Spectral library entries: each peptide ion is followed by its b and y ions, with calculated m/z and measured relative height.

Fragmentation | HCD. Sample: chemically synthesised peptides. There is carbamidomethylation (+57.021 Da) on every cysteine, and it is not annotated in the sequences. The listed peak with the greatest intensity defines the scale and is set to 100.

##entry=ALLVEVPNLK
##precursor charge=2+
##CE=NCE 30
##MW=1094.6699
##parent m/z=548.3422
Peak m/z,Relative intensity [%],assignment
147.11,13,y1
185.13,80,b2
260.20,10,y2
298.21,51,b3
374.24,3,y3
397.28,7,b4
399.74,3,y7++
456.28,5,y8++
471.29,96,y4
526.32,3,b5
570.36,37,y5
699.40,100,y6
798.47,92,y7
911.56,54,y8

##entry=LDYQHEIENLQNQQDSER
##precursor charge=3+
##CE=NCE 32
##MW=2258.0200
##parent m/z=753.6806
Peak m/z,Relative intensity [%],assignment
175.12,23,y1
229.12,15,b2
304.16,7,y2
391.19,40,y3
393.67,2,b6++
506.22,38,y4
514.74,6,b8++
571.76,14,b9++
628.30,6,b10++
634.28,39,y5
657.30,13,b5
762.34,31,y6
786.34,46,b6
876.38,100,y7
899.43,29,b7
1004.44,31,y8
1028.47,30,b8
1117.52,3,y9
1142.51,39,b9
1255.60,16,b10
1383.65,3,b11

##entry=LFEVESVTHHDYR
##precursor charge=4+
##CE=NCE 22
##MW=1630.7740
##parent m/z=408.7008
Peak m/z,Relative intensity [%],assignment
175.12,1,y1
261.16,21,b2
276.80,2,y6+++
295.64,3,y4++
309.82,3,y7+++
338.18,41,y2
338.83,11,y8+++
364.17,12,y5++
381.84,2,y9+++
390.20,34,b3
414.69,55,y6++
414.87,2,y10+++
453.21,4,y3
457.88,2,y11+++
464.23,24,y7++
489.27,18,b4
506.90,19,y12+++
507.74,100,y8++
572.26,24,y9++
590.27,15,y4
618.31,3,b5
621.80,26,y10++
686.32,5,y11++
705.35,2,b6
727.33,3,y5
729.34,1,b12++
828.37,3,y6

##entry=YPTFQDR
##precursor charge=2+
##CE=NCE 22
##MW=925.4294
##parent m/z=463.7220
Peak m/z,Relative intensity [%],assignment
175.12,3,y1
261.12,14,b2
283.14,1,y4++
290.15,1,y2
333.66,5,y5++
362.17,3,b3
382.19,100,y6++
418.20,7,y3
509.24,1,b4
565.27,13,y4
666.32,49,y5
752.33,3,b6
763.37,22,y6

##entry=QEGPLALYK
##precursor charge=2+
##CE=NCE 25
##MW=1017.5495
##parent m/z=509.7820
Peak m/z,Relative intensity [%],assignment
147.11,30,y1
258.11,23,b2
304.19,1,y5++
310.18,58,y2
315.13,5,b3
352.72,44,y6++
381.23,67,y7++
423.26,58,y3
494.30,81,y4
596.30,1,b6
607.38,21,y5
704.43,22,y6
709.39,3,b7
761.46,100,y7
872.45,4,b8
890.50,13,y8

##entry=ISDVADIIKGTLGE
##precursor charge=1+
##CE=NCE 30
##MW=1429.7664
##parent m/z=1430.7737
Peak m/z,Relative intensity [%],assignment
201.12,3,b2
316.15,11,b3
415.22,12,b4
486.26,12,b5
601.28,100,b6
604.33,81,y6
714.37,70,b7
717.41,35,y7
827.45,20,b8
830.50,14,y8
945.53,7,y9
955.55,5,b9
1012.57,24,b10
1016.56,6,y10
1113.61,22,b11
1115.63,7,y11
1226.70,14,b12

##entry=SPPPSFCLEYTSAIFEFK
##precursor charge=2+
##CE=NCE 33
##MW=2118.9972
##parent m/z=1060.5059
Peak m/z,Relative intensity [%],assignment
147.11,19,y1
185.09,55,b2
282.14,31,b3
294.18,39,y2
423.22,11,y3
570.29,31,y4
613.30,5,b6
683.38,6,y5
841.45,7,y7
919.94,6,y15++
942.49,12,y8
968.46,100,y16++
1015.46,4,b9
1016.99,23,y17++
1105.56,6,y9
1234.60,6,y10
1347.68,6,y11
1507.71,5,y12
1935.92,6,y16

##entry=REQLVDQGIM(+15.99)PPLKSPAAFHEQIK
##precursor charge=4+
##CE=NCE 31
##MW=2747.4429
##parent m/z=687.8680
Peak m/z,Relative intensity [%],assignment
147.11,20,y1
260.20,5,y2
313.68,3,b5++
327.68,7,y5++
371.20,4,b6++
388.26,3,y3
401.22,6,y6++
414.21,15,b3
435.23,3,b7++
436.73,3,y7++
463.74,26,b8++
489.28,4,y13+++
517.30,6,y4
520.28,9,b9++
520.78,7,y9++
521.63,25,y14+++
527.29,32,b4
541.30,2,b14+++
564.30,4,y10++
570.64,19,y15+++
593.80,6,b10++
608.33,3,y16+++
626.36,26,b5
628.34,5,y11++
654.36,10,y5
708.37,2,y19+++
733.41,16,y13++
741.39,20,b6
741.39,20,y20+++
781.94,100,y14++
801.43,5,y6
830.43,6,b22+++
855.46,31,y15++
869.45,12,b7
872.46,4,y7
912.00,4,y16++
926.47,38,b8
940.51,9,y17++
1004.54,3,y18++
1039.55,19,b9
1040.55,13,y9
1062.05,6,y19++
1127.58,6,y10
1186.59,6,b10
1465.82,2,y13

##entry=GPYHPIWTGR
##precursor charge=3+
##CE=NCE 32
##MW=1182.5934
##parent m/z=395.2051
Peak m/z,Relative intensity [%],assignment
155.08,13,b2
167.10,1,y3++
175.12,15,y1
232.14,15,y2
260.14,2,y4++
318.14,2,b3
333.19,46,y3
365.21,9,y6++
433.74,7,y7++
455.20,9,b4
515.27,2,y8++
519.27,86,y4
552.26,4,b5
632.35,15,y5
665.34,5,b6
729.40,100,y6